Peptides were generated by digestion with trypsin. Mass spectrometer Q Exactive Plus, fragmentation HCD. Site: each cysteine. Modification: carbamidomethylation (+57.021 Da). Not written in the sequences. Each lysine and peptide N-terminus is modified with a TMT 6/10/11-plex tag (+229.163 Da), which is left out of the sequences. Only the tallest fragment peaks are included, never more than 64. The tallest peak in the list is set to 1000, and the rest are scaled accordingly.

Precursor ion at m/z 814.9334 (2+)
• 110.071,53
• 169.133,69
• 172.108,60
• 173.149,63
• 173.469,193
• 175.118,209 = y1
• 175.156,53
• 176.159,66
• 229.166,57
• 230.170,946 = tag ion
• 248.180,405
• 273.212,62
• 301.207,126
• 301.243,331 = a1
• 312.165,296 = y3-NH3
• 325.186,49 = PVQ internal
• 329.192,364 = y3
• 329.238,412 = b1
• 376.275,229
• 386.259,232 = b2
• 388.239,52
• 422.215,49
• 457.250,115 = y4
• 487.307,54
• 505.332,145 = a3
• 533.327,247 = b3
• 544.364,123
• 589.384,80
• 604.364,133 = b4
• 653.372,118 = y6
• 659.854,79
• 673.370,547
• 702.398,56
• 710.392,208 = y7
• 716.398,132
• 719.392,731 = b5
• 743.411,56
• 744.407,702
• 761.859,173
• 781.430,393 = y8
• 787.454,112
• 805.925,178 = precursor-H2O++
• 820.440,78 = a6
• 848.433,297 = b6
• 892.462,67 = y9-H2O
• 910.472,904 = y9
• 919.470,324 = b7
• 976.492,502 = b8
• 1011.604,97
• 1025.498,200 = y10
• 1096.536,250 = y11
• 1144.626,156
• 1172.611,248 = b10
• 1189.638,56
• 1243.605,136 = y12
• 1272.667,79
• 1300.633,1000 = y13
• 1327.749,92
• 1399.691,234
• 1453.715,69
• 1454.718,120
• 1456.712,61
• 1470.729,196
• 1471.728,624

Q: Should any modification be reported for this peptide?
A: No modification to report.

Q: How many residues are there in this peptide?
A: 14 residues.

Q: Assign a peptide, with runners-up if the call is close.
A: VGFADEAGPVQPGR
Match confidence: 0.99
Competing matches: none in contention

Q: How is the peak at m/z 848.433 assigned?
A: m/z 848.433 is b6: the first 6 residues (VGFADE), charge 1+.